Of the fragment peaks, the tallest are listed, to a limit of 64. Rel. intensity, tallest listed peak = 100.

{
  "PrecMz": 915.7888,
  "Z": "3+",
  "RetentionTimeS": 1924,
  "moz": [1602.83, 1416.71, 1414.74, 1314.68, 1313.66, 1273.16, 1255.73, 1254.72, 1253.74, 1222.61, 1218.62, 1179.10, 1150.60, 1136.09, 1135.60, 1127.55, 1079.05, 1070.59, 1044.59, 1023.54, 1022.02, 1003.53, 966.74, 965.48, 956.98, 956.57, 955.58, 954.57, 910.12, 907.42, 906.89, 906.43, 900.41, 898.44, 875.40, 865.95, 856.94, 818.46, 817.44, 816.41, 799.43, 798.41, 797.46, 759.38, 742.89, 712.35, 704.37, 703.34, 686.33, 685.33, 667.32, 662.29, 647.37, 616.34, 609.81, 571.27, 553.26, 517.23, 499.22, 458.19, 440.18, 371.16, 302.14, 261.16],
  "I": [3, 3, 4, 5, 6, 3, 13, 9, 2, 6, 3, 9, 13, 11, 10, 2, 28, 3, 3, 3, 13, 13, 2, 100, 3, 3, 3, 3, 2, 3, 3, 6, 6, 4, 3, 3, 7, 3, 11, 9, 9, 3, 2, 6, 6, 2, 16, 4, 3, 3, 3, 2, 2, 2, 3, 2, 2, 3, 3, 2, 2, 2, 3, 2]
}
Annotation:
553.26 → y10++
1218.62 → y11+ +L
609.81 → y11++
667.32 → y12++ +D
759.38 → y14++ +LA
965.48 → y18++
1022.02 → y19++ +I
1079.05 → y20++ +N
1135.60 → y21++ +L
1179.10 → y22++ +S
1222.61 → y23++ +S
1273.16 → y24++ +T
302.14 → b3+ +AET
703.34 → b7+
816.41 → b8+ +I
956.98 → y18-NH3++
371.16 → b4-H2O+
458.19 → b5-H2O+
571.27 → b6-H2O+
685.33 → b7-H2O+
798.41 → b8-H2O+
910.12 → prec-NH3+++
Call: AETSSLNIPTVDLADLASDDSARVER, probability 0.90
Modified residues: none | Molecular formula: C113H189N33O46 | Calculated mass: 2744.3464 Da | Error: -0.7 ppm | Matched intensity: 52% | Backbone bonds with an ion: 11 of 25 | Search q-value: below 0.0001 | From protein: Non-haem dioxygenase N-terminal domain-containing protein (MXAN_3878, Q1D5L5) | Taxon: Myxococcus xanthus | Order taken from the database: A1-E2, P9-D12, L13-A14, A17-R26

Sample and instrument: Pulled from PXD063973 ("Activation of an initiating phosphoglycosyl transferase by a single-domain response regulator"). Material from Myxococcus xanthus DK 1622 was analysed. The study asks how the phosphorylated single-domain response regulator EpsW activates exopolysaccharide biosynthesis in Myxococcus xanthus. It compares whole-cell proteomes of an epsW deletion mutant and wild type, and uses MiniTurbo proximity labelling (mTurbo-EpsW versus an sfGFP-mTurbo control) in wild type, difE and difD difG mutant backgrounds to find EpsW interaction partners. The sample: strain: DK1622 background; material: cells. Peptides were generated by digestion with trypsin. Fragmentation by HCD; spectra measured on Orbitrap Exploris 480.